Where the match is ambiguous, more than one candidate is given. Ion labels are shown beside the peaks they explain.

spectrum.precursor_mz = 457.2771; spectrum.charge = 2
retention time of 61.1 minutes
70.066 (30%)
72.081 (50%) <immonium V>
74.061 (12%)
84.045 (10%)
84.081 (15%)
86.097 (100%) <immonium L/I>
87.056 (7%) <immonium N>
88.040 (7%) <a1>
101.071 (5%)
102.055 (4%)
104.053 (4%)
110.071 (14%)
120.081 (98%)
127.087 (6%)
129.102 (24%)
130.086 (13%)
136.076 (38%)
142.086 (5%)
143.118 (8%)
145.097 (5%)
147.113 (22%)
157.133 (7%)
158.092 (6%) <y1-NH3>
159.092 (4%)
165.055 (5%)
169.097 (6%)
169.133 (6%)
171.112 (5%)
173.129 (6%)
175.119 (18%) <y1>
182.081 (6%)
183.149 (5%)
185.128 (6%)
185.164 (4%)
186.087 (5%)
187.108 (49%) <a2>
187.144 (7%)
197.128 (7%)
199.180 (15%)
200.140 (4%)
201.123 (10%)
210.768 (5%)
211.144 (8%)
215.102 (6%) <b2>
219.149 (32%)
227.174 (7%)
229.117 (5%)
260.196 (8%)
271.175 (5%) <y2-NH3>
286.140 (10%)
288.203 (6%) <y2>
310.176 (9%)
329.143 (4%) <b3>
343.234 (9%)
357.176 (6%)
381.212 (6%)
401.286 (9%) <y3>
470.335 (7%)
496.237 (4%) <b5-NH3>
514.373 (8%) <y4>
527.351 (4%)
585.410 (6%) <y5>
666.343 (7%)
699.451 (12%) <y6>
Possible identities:
1. DVNAIIIR: 0.99
Calculated mass: 912.5393 Da; Precursor error: +0.4 ppm; Bonds covered: 6 of 7; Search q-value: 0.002; Neutral mass: 912.540 Da; Order taken from the database: D1-V2

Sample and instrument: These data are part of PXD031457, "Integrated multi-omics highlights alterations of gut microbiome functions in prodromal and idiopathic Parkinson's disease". Sample details: organism: human gut metagenome; material: feces. The digestion used trypsin. The peptides were measured on Q Exactive HF.